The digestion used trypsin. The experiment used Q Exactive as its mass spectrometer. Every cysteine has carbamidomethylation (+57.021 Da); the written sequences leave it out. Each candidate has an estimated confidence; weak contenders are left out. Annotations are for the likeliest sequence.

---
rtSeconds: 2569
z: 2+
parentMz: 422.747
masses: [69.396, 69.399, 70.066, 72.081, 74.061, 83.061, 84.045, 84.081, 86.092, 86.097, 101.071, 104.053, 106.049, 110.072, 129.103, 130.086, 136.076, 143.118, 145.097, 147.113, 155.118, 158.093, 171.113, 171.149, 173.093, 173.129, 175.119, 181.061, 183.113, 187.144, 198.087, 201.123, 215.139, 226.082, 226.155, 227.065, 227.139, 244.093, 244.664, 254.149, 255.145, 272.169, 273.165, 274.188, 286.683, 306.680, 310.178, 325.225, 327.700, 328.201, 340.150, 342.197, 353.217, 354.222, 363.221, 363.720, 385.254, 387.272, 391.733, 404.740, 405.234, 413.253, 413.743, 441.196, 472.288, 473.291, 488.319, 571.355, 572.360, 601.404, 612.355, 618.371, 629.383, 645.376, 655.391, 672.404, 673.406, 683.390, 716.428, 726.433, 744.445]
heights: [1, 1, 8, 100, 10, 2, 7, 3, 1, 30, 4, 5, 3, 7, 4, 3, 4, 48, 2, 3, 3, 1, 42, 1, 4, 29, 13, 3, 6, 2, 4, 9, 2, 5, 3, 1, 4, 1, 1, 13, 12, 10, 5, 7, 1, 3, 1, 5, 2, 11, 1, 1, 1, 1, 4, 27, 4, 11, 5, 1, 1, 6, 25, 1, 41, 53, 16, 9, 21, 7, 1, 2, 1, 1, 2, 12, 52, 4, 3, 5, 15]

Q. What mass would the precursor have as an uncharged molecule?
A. The calculation (m/z − 1.00728) × 2 returns 843.479 Da.

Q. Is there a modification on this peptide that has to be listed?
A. None to report.

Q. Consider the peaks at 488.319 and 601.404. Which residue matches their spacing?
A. The distance between the peaks is 113.085, which fits the residue mass of leucine or isoleucine (L/I), 113.084.

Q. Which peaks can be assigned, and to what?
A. 175.119 y1 | 274.188 y2 | 387.272 y3 | 488.319 y4 | 244.664 y4(2+) | 601.404 y5 | 716.428 y6 | 244.093 b2 | 158.093 y1-17 | 226.082 b2-18 | 227.065 b2-17 | 340.150 b3-17 | 441.196 b4-17 | 101.071 a1 | 413.743 p-18(2+) | 72.081 immonium V | 74.061 immonium T | 84.045 immonium Q-17 | 86.097 immonium L/I

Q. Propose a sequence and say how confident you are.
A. QDLTLVR - 99%
Likely also present: VATVSLPR, charge 2, m/z 421.76; its peaks: 171.113 b2 | 385.254 y3 | 472.288 y4 | 571.355 y5 | 672.404 y6